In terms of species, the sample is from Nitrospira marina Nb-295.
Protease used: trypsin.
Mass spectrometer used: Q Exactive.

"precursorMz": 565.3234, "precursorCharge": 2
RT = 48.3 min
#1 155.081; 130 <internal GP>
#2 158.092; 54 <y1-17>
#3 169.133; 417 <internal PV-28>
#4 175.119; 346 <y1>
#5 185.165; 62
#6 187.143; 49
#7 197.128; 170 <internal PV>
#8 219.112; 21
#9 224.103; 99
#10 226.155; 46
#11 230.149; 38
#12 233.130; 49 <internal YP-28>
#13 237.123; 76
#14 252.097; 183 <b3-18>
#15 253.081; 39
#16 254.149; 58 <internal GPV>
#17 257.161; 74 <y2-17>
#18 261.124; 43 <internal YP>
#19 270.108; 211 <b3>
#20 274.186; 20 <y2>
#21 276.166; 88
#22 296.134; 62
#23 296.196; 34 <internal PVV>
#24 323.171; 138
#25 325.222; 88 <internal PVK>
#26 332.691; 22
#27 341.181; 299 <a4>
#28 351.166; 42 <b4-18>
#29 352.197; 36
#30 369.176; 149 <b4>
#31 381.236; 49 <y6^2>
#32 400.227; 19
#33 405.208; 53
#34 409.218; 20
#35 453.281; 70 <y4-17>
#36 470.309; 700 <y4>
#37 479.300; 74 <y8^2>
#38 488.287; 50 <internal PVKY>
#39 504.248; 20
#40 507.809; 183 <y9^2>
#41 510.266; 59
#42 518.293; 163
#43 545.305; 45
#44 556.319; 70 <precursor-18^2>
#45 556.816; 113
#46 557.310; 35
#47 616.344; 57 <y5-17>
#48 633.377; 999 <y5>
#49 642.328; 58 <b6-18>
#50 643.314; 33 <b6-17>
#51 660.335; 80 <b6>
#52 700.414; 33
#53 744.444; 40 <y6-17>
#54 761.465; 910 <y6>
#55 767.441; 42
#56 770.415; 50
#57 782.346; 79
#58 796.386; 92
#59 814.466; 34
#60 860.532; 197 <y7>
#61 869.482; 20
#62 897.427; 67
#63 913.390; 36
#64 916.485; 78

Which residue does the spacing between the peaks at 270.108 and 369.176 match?
Taking the difference yields 99.068, in agreement with valine (V), residue mass 99.068.

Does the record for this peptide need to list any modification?
No reportable modification.

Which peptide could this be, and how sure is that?
DGPVKYPVVR, 99%

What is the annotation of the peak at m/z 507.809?
m/z: 507.809 | Ion: y9^2 | Description: the last 9 residues (GPVKYPVVR), charge 2+

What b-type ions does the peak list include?
b3, b4 and b6.

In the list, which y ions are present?
y1, y2, y4, y5, y6, y7, y8 and y9.

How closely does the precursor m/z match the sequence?
Compared with the calculated m/z (565.3218), the error amounts to +2.7 ppm.